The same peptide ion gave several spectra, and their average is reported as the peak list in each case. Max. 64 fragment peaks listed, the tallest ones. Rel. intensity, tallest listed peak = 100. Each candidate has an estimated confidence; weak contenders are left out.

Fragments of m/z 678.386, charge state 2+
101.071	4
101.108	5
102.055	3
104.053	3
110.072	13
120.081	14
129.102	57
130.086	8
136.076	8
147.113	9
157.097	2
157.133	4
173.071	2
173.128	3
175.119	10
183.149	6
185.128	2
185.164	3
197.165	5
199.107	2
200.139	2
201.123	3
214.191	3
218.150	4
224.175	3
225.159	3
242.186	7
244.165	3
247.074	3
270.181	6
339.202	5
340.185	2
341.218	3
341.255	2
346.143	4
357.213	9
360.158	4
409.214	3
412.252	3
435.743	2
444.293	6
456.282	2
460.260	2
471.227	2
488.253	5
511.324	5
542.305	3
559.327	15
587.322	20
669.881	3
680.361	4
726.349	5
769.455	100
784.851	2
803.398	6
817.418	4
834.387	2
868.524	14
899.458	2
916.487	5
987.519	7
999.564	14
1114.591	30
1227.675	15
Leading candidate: VGLVAITDVQNAR
Est. probability: 99%
Could also be: none found
Molecular formula: C58H102N18O19
Calculated monoisotopic mass: 1354.7569 Da
Matched intensity: 51%
Cleavages seen: 8 of 12
From protein: Outer membrane protein TolC (tolC, P02930)
Position in protein: 168-180
Order taken from the database: V1-G2, T7-D8, Q10-A12
Peak assignments: immonium Q = 101.071 | a2 = 129.102 | b2 = 157.097 | int(AI-CO) = 157.133 | y1 = 175.119 | int(AI) = 185.128 | a3 = 242.186 | b3 = 270.181 | int(GLVA) = 341.218 | y4-NH3 = 471.227 | y4 = 488.253 | y5 = 587.322 | parent-NH3++ = 669.881 | b8 = 769.455 | y7 = 803.398 | b9 = 868.524 | y8-NH3 = 899.458 | y8 = 916.487 | y9 = 987.519

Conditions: The sample was taken from Escherichia coli. MS/MS fragmentation: HCD.